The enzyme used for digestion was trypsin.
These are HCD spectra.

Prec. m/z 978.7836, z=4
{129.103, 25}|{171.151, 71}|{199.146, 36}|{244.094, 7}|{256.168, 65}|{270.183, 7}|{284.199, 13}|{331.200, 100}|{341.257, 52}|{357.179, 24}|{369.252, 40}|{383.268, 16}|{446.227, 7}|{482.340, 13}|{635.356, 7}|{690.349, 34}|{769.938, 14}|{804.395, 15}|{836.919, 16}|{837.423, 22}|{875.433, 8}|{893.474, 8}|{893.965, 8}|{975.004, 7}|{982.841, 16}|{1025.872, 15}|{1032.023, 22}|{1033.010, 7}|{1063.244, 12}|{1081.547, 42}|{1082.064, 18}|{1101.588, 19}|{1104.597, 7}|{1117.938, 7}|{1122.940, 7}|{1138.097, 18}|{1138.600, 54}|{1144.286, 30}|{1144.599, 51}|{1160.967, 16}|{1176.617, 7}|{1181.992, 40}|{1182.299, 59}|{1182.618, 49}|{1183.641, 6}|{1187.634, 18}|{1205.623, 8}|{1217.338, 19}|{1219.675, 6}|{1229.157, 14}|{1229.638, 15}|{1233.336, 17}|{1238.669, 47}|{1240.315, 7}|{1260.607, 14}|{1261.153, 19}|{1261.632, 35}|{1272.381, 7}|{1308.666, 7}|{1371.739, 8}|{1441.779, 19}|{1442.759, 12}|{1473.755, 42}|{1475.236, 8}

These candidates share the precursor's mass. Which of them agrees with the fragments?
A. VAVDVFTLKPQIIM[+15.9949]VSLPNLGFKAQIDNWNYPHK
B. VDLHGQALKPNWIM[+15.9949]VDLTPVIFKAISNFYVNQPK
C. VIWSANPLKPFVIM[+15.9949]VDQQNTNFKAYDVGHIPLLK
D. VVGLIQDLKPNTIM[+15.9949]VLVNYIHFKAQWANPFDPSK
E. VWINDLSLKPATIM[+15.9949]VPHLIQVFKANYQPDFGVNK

VVGLIQDLKPNTIM[+15.9949]VLVNYIHFKAQWANPFDPSK, choice D. b and y ions matched in the spectrum: 2 for A, 1 for B, 1 for C, 24 for D and 0 for E.

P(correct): 99%
Fragment matches: {"129.10": "y1-H2O", "171.15": "a2", "199.15": "b2", "244.09": "int. QD", "256.17": "b3", "270.18": "int. VGL", "284.20": "int. GLI", "331.20": "y3", "341.26": "a4", "357.18": "int. IQD", "369.25": "b4", "383.27": "int. VGLI", "446.23": "y4", "482.34": "b5", "690.35": "y6", "769.94": "b14(2+)", "804.40": "y7", "836.92": "y14(2+)", "837.42": "y14(2+) iso1", "875.43": "y8", "893.47": "y15(2+)", "975.00": "y16(2+)", "982.84": "y25(3+)", "1032.02": "y17(2+)", "1063.24": "y27(3+)", "1081.55": "y18(2+)", "1101.59": "y28(3+)", "1138.10": "y19(2+)", "1144.29": "y29(3+)", "1187.63": "y20(2+)", "1219.68": "y31(3+)", "1229.16": "y21-CH4SO(2+)", "1238.67": "y32(3+)", "1260.61": "y11", "1261.15": "y21(2+)", "1308.67": "y22-H2O(2+)", "1473.76": "y25(2+)"}